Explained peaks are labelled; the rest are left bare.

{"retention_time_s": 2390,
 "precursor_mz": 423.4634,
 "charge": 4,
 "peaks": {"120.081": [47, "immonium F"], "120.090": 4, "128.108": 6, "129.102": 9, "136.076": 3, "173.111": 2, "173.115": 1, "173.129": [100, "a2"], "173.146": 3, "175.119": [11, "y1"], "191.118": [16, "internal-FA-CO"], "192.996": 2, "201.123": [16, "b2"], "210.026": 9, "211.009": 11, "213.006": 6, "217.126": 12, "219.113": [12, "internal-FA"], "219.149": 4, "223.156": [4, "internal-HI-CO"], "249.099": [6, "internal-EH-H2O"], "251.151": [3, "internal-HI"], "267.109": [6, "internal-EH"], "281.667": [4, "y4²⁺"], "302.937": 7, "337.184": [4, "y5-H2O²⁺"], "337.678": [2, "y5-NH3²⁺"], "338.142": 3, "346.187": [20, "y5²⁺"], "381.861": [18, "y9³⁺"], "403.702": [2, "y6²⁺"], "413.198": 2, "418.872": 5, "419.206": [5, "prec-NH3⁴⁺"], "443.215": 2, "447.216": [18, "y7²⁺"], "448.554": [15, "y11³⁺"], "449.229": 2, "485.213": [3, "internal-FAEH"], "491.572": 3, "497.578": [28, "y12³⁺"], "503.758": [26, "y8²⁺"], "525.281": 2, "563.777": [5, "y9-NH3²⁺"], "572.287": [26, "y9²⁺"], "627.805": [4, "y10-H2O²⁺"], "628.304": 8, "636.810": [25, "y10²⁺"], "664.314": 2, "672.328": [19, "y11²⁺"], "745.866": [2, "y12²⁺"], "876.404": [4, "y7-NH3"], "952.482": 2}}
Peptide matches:
* TVFAEHISDECKRR - 99%
Modifications: none
Formula: C71H115N23O23S
Intensity explained: 80%
Bonds covered: 10 of 13
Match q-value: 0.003

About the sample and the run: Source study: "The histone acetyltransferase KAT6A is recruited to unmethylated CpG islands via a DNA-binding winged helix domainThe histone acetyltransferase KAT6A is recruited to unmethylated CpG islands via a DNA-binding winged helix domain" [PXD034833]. Organism(s): Homo sapiens. Recorded for this sample: strain: HEK293; material: cells; extract: FLAG immunoprecipitation. The digesting enzyme was trypsin. How were the spectra acquired? On Q Exactive HF, using HCD.